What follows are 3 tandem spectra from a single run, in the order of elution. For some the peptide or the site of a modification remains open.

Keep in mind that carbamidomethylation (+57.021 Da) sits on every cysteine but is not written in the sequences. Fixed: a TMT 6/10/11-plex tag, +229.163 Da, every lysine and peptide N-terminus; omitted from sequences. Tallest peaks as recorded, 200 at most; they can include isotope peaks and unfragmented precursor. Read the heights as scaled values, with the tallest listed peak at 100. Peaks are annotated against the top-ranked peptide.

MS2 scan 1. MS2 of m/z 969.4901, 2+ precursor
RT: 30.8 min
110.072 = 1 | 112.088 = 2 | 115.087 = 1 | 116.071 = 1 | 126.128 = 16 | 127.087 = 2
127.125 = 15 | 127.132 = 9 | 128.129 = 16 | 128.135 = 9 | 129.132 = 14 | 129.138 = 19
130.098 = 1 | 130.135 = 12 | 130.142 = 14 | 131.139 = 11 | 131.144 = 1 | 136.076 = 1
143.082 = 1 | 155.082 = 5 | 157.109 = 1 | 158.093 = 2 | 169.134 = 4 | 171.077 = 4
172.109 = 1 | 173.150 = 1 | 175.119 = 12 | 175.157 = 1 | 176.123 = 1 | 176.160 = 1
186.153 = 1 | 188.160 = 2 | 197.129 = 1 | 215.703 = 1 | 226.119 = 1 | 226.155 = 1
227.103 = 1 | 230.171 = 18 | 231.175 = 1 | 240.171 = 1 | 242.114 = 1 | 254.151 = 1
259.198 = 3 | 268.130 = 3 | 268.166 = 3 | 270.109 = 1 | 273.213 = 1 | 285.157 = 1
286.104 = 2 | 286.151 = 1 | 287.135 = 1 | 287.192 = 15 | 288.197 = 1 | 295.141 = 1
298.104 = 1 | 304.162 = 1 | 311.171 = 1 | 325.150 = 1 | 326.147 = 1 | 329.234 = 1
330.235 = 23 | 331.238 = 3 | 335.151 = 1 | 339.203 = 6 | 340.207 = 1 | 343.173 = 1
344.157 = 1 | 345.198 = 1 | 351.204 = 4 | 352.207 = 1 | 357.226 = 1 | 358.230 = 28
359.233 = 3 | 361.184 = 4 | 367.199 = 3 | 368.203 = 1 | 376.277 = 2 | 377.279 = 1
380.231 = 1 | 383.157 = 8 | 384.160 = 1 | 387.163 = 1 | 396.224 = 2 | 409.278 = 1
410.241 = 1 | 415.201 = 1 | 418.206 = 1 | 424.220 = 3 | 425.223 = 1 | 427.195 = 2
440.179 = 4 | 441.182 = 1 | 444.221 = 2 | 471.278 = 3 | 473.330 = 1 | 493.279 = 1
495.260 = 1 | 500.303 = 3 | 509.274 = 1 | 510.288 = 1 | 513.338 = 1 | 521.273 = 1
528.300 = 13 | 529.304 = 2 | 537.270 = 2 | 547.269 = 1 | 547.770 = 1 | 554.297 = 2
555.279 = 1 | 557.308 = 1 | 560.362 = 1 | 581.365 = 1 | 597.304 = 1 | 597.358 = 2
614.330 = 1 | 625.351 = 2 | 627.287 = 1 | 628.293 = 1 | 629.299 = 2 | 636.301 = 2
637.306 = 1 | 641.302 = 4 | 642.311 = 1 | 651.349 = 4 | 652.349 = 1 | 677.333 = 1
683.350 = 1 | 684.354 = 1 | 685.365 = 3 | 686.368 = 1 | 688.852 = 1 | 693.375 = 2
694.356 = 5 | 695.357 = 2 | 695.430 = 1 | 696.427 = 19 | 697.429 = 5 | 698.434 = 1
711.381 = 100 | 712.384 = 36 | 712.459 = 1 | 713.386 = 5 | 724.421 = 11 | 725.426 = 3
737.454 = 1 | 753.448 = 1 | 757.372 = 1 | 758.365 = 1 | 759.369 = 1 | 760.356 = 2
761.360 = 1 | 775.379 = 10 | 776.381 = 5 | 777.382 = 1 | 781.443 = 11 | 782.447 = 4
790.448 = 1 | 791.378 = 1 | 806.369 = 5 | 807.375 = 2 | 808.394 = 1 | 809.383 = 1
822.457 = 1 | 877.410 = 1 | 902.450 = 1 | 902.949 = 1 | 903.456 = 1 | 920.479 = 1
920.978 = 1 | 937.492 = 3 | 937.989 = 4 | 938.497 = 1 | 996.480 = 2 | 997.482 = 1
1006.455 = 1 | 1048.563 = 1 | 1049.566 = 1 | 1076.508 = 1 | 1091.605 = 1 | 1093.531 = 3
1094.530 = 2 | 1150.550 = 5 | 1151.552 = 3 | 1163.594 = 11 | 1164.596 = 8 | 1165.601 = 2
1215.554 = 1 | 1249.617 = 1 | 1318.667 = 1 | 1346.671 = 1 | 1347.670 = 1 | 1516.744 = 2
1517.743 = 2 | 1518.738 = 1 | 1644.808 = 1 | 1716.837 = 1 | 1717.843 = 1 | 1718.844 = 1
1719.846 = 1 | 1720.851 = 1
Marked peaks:
  112.09 Imm-R-NH3
  126.13 reporter ion
  127.13 reporter ion
  127.13 reporter ion
  128.13 reporter ion
  128.14 reporter ion
  129.13 reporter ion
  129.14 reporter ion
  130.14 reporter ion
  130.14 reporter ion
  131.14 reporter ion
  131.14 reporter ion
  157.11 y1-H2O
  158.09 y1-NH3
  175.12 y1
  176.12 y1 iso1
  230.17 intact tag
  231.18 intact tag iso1
  242.11 internal AP[Oxidation]G
  254.15 internal GPV
  259.20 a1
  268.13 internal P[Oxidation]GP
  286.10 internal P[Oxidation]GD
  286.15 y2-H2O
  287.14 y2-NH3
  287.19 b1
  288.20 b1 iso1
  304.16 y2
  311.17 internal GPVG
  325.15 internal GPP[Oxidation]G
  330.24 a2
  331.24 a2 iso1
  343.17 y3-H2O
  344.16 y3-NH3
  351.20 internal PVGP
  352.21 internal PVGP iso1
  358.23 b2
  359.23 b2 iso1
  361.18 y3
  367.20 internal P[Oxidation]GPV
  368.20 internal P[Oxidation]GPV iso1
  383.16 internal PP[Oxidation]GD
  384.16 internal PP[Oxidation]GD iso1
  415.20 internal P[Oxidation]GLM
  424.22 internal P[Oxidation]GPVG
  425.22 internal P[Oxidation]GPVG iso1
  471.28 b3
  500.30 a4
  510.29 b4-H2O
  521.27 internal P[Oxidation]GPVGP
  528.30 b4
  529.30 b4 iso1
  597.36 a5
  625.35 b5
  696.43 a6
  697.43 a6 iso1
  698.43 a6 iso2
  724.42 b6
  725.43 b6 iso1
  753.45 a7
  757.37 y7-H2O
  775.38 y7
  776.38 y7 iso1
  777.38 y7 iso2
  781.44 b7
  782.45 b7 iso1
  1048.56 b10
  1049.57 b10 iso1
  1163.59 b11
  1164.60 b11 iso1
  1165.60 b11 iso2
Top hit: GAP[Oxidation]GPVGPP[Oxidation]GDP[Oxidation]GLMGER
Confidence in the match: 0.55
Lower-ranked matches: GAP[Oxidation]GPVGPP[Oxidation]GDPGLM[Oxidation]GER 0.10
Positional isomers that this scan does not fully resolve.

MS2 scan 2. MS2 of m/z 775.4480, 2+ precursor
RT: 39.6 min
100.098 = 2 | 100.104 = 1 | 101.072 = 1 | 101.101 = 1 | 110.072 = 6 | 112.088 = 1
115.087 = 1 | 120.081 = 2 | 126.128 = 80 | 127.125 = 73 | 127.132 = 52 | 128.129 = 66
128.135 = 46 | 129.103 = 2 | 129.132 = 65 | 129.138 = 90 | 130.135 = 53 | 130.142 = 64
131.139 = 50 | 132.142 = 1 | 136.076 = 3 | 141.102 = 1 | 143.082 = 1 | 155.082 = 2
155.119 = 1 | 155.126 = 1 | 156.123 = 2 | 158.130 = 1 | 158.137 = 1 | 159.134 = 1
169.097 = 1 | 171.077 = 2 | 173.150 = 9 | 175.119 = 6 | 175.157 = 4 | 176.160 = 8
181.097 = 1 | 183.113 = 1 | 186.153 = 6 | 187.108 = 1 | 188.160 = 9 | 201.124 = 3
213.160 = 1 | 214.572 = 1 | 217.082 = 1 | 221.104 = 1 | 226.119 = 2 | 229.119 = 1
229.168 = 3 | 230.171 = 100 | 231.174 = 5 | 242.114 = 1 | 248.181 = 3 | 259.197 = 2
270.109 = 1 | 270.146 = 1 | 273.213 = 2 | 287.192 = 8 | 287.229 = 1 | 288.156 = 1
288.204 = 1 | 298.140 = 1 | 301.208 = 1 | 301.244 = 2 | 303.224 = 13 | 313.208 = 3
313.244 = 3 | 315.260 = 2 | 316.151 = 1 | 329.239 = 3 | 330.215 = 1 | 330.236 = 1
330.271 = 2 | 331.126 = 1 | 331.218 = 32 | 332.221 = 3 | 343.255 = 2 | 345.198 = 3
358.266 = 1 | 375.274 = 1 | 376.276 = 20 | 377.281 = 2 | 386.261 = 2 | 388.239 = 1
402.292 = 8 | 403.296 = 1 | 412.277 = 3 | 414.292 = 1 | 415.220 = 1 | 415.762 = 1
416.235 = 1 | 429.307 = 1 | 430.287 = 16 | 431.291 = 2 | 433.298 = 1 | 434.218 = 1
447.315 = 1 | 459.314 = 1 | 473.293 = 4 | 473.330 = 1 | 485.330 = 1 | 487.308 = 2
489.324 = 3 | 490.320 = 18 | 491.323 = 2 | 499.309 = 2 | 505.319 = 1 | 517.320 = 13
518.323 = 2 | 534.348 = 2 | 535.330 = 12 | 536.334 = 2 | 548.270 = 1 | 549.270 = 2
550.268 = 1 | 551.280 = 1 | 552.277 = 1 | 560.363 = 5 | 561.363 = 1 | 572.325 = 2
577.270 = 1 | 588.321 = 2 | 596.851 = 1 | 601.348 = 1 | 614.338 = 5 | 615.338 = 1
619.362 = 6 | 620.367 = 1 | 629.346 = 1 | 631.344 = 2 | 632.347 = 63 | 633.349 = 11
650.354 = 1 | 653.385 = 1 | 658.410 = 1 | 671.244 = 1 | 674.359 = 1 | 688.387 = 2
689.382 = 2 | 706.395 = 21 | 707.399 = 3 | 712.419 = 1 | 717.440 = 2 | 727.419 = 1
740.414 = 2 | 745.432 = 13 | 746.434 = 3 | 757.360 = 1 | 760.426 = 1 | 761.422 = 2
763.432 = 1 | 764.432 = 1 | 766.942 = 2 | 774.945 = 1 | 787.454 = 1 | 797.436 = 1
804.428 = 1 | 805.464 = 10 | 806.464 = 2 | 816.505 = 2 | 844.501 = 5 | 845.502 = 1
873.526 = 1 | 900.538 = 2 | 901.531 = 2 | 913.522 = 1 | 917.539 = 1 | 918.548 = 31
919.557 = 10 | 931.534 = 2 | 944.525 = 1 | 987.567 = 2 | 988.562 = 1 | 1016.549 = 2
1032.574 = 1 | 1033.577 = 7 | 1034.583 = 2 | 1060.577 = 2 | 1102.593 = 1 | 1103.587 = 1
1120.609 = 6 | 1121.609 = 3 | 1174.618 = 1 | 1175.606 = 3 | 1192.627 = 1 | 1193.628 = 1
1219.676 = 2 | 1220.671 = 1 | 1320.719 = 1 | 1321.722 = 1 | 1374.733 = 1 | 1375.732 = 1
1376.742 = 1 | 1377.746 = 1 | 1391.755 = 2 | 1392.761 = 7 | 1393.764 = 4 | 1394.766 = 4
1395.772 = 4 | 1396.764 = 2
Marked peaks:
  126.13 reporter ion
  127.13 reporter ion
  127.13 reporter ion
  128.13 reporter ion
  128.14 reporter ion
  129.13 reporter ion
  129.14 reporter ion
  130.14 reporter ion
  130.14 reporter ion
  131.14 reporter ion
  132.14 reporter ion iso1
  169.10 internal VS-H2O
  187.11 internal VS
  201.12 internal N[Deamidated]L-CO
  213.16 internal LV
  217.08 internal SE
  229.12 internal N[Deamidated]L
  230.17 intact tag
  231.17 intact tag iso1
  298.14 internal SN[Deamidated]L-H2O
  303.22 a1
  316.15 internal SN[Deamidated]L
  331.13 internal SEN
  331.22 b1
  332.22 b1 iso1
  358.27 y1-H2O
  376.28 y1
  377.28 y1 iso1
  402.29 a2
  403.30 a2 iso1
  412.28 b2-H2O
  415.22 internal VSN[Deamidated]L
  430.29 b2
  431.29 b2 iso1
  473.29 y2-NH3
  489.32 a3
  490.32 y2
  491.32 y2 iso1
  499.31 b3-H2O
  517.32 b3
  518.32 b3 iso1
  601.35 y3-H2O
  614.34 b4-H2O
  615.34 b4-H2O iso1
  619.36 y3
  620.37 y3 iso1
  632.35 b4
  633.35 b4 iso1
  688.39 y4-H2O
  706.40 y4
  707.40 y4 iso1
  717.44 a5
  727.42 b5-H2O
  745.43 b5
  746.43 b5 iso1
  766.94 precursor-NH3++
  787.45 y5-H2O
  805.46 y5
  806.46 y5 iso1
  816.51 a6
  844.50 b6
  845.50 b6 iso1
  900.54 y6-H2O
  913.52 b7-H2O
  918.55 y6
  919.56 y6 iso1
  931.53 b7
  1016.55 y7-NH3
  1032.57 a8
  1033.58 y7
  1034.58 y7 iso1
  1060.58 b8
  1102.59 y8-H2O
  1103.59 y8-H2O iso1
  1120.61 y8
  1121.61 y8 iso1
  1174.62 b9
  1219.68 y9
  1220.67 y9 iso1
Top hit: TVSN[Deamidated]LVSENK
Confidence in the match: 0.99
Error: +3.2 ppm | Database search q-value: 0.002

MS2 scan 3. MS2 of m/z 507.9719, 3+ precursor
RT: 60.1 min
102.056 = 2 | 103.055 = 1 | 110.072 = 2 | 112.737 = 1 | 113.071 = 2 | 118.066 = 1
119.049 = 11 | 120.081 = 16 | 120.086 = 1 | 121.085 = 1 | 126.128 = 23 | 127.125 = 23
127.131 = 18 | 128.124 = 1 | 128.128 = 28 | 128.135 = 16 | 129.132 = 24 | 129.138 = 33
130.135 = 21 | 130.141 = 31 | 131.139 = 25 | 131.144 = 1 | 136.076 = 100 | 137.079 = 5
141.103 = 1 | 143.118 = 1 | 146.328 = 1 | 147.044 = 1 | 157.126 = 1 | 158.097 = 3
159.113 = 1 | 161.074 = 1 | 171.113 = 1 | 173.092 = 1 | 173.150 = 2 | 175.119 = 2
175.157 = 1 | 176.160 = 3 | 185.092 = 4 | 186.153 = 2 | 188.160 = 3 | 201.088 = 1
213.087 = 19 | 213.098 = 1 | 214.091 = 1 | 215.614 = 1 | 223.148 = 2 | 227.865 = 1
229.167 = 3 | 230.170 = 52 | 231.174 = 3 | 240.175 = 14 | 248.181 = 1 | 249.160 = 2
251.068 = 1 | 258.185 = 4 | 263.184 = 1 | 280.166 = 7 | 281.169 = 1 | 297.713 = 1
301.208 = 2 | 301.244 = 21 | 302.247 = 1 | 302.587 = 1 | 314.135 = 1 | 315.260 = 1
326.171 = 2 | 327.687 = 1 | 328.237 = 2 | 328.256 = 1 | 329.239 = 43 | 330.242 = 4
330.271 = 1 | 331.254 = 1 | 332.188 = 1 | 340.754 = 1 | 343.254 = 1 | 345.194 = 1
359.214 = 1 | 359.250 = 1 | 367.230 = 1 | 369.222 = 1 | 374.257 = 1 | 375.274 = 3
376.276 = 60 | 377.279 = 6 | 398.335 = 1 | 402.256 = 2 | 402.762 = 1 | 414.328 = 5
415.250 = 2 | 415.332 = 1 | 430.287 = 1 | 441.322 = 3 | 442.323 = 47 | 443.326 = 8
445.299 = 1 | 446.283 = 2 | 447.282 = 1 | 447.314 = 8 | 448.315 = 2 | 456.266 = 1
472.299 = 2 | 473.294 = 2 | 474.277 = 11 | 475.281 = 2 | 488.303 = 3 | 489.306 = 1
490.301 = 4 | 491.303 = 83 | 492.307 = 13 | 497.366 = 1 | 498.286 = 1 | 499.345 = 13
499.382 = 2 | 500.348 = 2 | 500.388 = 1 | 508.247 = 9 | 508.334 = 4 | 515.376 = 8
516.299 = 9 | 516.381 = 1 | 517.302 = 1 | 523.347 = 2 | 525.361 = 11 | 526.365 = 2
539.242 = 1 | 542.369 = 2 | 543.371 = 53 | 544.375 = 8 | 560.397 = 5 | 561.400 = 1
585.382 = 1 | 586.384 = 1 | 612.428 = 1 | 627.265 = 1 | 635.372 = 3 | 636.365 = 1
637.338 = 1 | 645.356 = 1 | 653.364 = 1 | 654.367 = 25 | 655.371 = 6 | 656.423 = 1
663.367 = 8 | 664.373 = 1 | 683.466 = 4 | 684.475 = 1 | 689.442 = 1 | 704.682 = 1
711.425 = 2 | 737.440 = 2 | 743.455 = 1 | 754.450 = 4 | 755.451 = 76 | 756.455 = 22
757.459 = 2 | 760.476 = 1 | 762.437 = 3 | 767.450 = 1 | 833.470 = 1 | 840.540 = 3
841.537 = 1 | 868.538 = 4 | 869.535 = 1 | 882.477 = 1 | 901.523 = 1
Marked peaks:
  126.13 reporter ion
  127.13 reporter ion
  127.13 reporter ion
  128.12 reporter ion
  128.13 reporter ion
  128.14 reporter ion
  129.13 reporter ion
  129.14 reporter ion
  130.14 reporter ion
  130.14 reporter ion
  131.14 reporter ion
  131.14 reporter ion
  136.08 Imm-Y
  137.08 Imm-Y iso1
  185.09 internal PD-CO
  213.09 internal PD
  214.09 internal PD iso1
  230.17 intact tag
  231.17 intact tag iso1
  301.24 a1
  302.25 a1 iso1
  314.14 internal TPD
  326.17 internal PDL
  327.69 y3++
  329.24 b1
  330.24 b1 iso1
  359.25 y1-NH3
  376.28 y1
  377.28 y1 iso1
  414.33 a2
  415.33 a2 iso1
  442.32 b2
  443.33 b2 iso1
  473.29 y2-H2O
  474.28 y2-NH3
  475.28 y2-NH3 iso1
  491.30 y2
  492.31 y2 iso1
  515.38 a3
  516.38 a3 iso1
  525.36 b3-H2O
  526.37 b3-H2O iso1
  543.37 b3
  544.38 b3 iso1
  637.34 y3-NH3
  654.37 y3
  655.37 y3 iso1
  737.44 b5-H2O
  755.45 b5
  756.46 b5 iso1
  757.46 b5 iso2
  767.45 y4
  840.54 a6
  841.54 a6 iso1
  868.54 b6
  869.54 b6 iso1
  882.48 y5
Top hit: VLTPDLYN[Deamidated]K
Confidence in the match: 0.99
Error: +5.4 ppm | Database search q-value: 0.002

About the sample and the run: Species sampled: Mus musculus. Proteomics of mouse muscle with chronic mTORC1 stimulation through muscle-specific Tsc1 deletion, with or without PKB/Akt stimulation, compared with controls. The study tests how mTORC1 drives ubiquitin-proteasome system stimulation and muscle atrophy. Experimental condition: material: skeletal muscle. The protease used was trypsin. The mass spectrometer used for acquisition was Q Exactive HF.